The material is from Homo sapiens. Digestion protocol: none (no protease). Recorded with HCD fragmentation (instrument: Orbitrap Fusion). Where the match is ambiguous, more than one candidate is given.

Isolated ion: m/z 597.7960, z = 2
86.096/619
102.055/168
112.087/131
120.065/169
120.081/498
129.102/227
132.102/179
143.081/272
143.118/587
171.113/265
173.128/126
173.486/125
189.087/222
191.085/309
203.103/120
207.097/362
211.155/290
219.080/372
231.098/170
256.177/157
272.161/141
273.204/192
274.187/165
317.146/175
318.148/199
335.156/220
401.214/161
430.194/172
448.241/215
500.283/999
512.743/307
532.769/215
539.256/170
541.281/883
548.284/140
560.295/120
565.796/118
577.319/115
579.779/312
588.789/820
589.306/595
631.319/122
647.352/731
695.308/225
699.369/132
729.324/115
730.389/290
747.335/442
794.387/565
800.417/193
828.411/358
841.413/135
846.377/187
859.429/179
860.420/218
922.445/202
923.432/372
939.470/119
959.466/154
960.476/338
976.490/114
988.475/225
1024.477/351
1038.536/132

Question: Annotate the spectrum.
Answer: y4 at 500.28, parent-18^2 at 588.79, y5 at 647.35, immonium L/I at 86.10, a2 at 143.12, y6 at 794.39, immonium F at 120.08, y7 at 923.43, y8 at 1024.48, y8-64 at 960.48, y8^2 at 512.74, y6-64 at 730.39, b2 at 171.11, b6 at 695.31, y7-64 at 859.43, b9^2 at 539.26, immonium E at 102.06, y2 at 274.19, y2-18 at 256.18, b3 at 272.16, immonium R-17 at 112.09, parent-64^2 at 565.80

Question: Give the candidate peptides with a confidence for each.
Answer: {"GLTEM(ox)FPERV": "99%"}

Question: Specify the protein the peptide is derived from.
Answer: Mitochondrial import receptor subunit TOM22 homolog (TOMM22, Q9NS69), residues 50 to 59.

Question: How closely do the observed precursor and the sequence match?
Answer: Compared with the calculated m/z (597.7948), the error amounts to +2.0 ppm.

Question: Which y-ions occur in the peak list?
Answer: y2, y4, y5, y6, y7 and y8.